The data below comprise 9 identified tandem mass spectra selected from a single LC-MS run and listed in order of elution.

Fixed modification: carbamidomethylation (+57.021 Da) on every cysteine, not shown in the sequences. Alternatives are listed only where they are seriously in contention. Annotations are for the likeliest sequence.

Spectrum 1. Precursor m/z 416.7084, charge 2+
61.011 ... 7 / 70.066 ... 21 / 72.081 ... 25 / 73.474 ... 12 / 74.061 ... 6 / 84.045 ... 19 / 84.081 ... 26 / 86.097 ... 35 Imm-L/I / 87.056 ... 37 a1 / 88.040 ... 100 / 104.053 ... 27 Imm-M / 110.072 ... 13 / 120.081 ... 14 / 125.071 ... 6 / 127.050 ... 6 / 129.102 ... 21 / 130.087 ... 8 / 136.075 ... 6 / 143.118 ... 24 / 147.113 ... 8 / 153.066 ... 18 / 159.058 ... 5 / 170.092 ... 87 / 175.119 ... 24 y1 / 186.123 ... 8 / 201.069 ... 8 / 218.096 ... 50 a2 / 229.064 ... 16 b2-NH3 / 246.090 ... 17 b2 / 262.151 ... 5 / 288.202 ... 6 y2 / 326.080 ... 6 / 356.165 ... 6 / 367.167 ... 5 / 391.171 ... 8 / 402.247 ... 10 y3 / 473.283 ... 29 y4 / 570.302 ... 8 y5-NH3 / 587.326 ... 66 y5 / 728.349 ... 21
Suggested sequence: NMNANLR (prob. 0.99)

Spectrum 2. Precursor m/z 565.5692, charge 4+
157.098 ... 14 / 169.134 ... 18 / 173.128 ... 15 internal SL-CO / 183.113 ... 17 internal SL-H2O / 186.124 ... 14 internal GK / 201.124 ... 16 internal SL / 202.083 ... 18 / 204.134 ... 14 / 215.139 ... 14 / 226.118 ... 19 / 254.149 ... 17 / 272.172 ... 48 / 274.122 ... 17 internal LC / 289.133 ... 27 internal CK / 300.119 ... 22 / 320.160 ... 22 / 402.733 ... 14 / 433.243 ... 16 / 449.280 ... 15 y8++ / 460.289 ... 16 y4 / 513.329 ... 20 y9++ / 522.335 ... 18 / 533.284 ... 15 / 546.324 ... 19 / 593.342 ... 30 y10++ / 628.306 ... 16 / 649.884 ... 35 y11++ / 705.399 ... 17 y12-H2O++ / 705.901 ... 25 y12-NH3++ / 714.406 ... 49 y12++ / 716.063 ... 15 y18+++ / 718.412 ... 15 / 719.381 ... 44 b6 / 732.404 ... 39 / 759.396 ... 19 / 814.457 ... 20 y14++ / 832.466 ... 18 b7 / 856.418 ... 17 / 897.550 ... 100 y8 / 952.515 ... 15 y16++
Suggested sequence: LNKFESLELCKPVLQQGKK (prob. 0.99)

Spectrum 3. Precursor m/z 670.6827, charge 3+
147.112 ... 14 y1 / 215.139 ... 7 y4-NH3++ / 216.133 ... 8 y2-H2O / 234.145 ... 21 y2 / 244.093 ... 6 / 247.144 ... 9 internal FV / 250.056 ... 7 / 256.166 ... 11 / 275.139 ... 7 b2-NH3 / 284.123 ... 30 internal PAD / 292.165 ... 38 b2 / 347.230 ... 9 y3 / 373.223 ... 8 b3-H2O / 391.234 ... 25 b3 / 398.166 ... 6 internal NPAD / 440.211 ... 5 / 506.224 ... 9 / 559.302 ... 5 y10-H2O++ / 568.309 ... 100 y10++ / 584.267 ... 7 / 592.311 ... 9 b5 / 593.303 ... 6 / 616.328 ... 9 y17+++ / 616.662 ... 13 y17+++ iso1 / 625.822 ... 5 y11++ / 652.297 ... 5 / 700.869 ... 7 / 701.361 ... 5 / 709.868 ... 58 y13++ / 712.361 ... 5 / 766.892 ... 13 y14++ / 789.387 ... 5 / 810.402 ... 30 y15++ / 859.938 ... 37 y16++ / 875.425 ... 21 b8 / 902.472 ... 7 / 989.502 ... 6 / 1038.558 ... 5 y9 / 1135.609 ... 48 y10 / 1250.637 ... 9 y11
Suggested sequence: YKVSNPADPSSDRFVLSK (prob. 0.99)

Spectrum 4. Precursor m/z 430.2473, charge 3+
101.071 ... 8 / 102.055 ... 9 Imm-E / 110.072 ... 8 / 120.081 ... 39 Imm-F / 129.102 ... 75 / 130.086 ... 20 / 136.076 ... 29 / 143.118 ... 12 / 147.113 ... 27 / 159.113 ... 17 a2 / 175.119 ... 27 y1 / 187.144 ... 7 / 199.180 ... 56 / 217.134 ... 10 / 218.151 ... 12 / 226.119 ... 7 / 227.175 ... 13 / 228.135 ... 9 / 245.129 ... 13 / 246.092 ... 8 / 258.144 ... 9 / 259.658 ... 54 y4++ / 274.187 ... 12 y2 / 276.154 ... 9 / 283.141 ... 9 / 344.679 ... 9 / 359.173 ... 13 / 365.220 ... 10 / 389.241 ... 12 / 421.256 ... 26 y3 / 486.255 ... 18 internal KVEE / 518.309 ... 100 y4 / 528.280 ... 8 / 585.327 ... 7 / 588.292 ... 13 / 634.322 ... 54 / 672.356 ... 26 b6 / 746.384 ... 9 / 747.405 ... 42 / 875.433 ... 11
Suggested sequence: SVKVEEVPFVR (prob. 0.99)

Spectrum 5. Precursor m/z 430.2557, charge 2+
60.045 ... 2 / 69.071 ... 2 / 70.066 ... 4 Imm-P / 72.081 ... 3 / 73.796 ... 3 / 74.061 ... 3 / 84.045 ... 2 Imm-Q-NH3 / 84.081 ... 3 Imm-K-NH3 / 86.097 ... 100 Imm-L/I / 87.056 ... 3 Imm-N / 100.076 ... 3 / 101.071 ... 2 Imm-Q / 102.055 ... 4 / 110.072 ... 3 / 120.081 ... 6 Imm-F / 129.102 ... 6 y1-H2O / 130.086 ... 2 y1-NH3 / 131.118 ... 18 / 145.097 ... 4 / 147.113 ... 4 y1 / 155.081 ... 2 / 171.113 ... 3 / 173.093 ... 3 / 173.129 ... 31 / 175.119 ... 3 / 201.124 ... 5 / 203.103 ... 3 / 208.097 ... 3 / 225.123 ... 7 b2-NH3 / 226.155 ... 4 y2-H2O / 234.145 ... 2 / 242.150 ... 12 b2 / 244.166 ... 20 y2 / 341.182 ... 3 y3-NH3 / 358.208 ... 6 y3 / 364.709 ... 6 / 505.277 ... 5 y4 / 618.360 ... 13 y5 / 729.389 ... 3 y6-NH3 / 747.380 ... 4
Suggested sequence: LQLFNPK (prob. 0.99)

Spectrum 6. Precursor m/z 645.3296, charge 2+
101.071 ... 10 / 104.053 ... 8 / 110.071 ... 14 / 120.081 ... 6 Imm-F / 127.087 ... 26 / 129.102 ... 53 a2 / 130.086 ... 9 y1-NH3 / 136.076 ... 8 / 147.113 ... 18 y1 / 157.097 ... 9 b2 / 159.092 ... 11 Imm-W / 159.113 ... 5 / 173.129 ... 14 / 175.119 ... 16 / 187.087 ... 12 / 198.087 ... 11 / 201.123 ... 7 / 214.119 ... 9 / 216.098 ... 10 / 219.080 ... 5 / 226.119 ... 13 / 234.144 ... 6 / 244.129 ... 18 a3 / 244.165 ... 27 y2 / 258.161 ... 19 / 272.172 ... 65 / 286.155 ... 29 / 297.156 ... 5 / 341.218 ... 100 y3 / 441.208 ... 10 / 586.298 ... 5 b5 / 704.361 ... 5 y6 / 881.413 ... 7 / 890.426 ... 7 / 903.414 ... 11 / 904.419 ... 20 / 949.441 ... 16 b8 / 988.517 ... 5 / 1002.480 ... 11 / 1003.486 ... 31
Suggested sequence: GVDKWTFDPPK (prob. 0.99)

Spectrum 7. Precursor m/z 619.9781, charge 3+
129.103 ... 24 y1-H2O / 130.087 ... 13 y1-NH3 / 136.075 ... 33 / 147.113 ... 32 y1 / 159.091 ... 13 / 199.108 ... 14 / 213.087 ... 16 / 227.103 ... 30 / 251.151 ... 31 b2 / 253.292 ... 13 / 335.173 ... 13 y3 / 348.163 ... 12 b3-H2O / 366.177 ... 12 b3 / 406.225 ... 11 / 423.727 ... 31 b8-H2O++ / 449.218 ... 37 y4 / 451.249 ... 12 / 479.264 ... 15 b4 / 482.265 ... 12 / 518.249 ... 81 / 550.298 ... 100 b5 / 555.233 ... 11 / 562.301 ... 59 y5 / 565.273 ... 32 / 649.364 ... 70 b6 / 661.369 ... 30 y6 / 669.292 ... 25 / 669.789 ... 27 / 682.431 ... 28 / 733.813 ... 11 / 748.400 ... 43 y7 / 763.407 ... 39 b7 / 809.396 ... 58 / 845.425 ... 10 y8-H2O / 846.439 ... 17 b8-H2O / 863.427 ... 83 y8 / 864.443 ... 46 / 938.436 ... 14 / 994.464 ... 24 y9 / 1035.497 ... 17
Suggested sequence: HLDLAVNTMDSVLNGMK (prob. 0.99)

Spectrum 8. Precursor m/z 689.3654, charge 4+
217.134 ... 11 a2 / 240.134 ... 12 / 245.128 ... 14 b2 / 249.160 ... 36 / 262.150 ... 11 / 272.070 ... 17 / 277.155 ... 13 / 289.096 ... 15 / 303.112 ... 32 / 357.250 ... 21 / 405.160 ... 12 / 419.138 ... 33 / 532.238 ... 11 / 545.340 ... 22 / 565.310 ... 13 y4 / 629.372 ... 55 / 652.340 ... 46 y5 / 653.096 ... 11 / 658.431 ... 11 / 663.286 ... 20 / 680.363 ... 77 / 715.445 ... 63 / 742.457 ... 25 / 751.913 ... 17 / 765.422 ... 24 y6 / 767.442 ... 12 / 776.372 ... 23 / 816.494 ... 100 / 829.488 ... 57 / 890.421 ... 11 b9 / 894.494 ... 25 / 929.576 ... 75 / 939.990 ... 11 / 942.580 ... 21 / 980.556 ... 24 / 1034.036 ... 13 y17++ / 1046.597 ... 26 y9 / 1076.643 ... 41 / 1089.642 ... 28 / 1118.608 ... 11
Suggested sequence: FPAASTLSDFWDKNKPALLSYINR (prob. 0.90)

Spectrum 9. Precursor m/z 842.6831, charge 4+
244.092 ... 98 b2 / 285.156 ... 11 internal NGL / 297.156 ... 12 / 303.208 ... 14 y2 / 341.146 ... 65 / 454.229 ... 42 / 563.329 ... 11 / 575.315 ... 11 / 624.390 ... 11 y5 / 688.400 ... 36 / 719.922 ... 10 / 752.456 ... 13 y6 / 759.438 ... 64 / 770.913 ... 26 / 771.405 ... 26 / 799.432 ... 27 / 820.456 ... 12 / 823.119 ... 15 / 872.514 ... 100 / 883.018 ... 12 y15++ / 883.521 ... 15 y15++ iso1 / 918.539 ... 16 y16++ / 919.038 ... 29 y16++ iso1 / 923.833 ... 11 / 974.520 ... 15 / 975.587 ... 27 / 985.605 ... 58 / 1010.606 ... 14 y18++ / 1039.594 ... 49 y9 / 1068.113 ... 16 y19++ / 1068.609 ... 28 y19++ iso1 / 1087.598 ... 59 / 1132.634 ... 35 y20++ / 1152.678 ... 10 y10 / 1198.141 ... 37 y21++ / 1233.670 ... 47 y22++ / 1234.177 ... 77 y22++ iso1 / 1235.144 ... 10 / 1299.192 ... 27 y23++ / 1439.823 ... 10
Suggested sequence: DQWGNGLMAMEDALALEKEILSSLQALHRK (prob. 0.90)

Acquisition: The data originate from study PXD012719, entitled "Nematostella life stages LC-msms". Material from Nematostella vectensis was analysed. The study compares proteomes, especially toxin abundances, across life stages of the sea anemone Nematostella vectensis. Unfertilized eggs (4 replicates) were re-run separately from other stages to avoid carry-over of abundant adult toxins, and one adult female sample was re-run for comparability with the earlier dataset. Digestion protease: trypsin. Acquisition details: instrument Q Exactive, fragmentation HCD.